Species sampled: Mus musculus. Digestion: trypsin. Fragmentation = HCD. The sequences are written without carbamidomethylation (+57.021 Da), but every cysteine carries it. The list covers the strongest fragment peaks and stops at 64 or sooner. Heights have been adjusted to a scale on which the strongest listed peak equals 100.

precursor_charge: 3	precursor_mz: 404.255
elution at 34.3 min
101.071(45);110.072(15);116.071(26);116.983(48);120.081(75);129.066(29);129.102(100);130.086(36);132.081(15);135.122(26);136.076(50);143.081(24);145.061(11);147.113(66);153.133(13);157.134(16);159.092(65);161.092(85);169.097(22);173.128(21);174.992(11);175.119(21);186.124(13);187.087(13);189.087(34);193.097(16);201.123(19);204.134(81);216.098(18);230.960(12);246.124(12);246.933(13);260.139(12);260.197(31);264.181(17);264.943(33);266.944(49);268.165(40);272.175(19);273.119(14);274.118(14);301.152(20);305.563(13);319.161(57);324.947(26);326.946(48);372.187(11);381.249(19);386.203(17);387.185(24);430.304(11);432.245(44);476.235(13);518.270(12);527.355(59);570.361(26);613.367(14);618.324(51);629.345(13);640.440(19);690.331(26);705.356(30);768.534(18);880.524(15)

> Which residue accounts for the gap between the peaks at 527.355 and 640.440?
The residue matching the gap of 113.085 is leucine or isoleucine (L/I), residue mass 113.084.

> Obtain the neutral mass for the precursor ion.
Neutral mass: 1209.743 Da; formula: (m/z − 1.00728) × 3.

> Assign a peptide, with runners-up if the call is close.
AGSQVKIPAVIK (very strong, 99%)

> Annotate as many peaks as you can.
y1-H2O+ 129.102
y1+ 147.113
y5+ 527.355
a2+ 101.071
int PAV 268.165
y1-NH3+ 130.086
y2+ 260.197
b2+ 129.066
y11++ 570.361
int IPAV 381.249
y6+ 640.440
y7+ 768.534
b3+ 216.098
y5++ 264.181
int GSQ 273.119
int GSQV 372.187
y4+ 430.304

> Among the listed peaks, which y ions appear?
y1, y2, y4, y5, y6, y7 and y11.

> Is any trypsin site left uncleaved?
n = 1; after K6.